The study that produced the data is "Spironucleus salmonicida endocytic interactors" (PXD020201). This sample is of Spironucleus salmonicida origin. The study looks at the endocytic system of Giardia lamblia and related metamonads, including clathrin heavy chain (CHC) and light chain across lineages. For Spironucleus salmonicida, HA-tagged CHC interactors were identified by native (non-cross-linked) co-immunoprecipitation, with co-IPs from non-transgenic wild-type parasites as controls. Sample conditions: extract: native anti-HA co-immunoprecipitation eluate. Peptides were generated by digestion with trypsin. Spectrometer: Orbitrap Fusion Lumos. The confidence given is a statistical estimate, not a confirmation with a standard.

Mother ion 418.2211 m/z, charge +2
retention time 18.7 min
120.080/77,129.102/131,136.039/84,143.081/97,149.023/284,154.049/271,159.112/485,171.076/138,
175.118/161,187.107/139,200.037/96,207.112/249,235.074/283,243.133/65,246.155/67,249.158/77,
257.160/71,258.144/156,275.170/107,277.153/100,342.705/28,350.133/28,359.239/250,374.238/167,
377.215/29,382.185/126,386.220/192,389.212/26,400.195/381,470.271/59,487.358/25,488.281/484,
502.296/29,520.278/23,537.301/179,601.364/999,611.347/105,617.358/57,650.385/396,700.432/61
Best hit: SM[+15.9949]IELAR (99%)
PTMs: oxidation on M2 | Molecular formula: C34H62N10O12S | Calculated monoisotopic mass: 834.4269 Da | Error: +0.8 ppm | Explained intensity: 39% | Cleavages seen: 5 of 6 | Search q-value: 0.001 | Source protein: T-complex protein 1 subunit gamma (SS50377_18870, V6LBA5) | Species: Spironucleus salmonicida
Peak labels: b2-CH4SO (171.076), y1 (175.118), b2 (235.074), y2 (246.155), y3 (359.239), precursor-CH4SO++ (386.220), y4-H2O (470.271), y4 (488.281), y5 (601.364)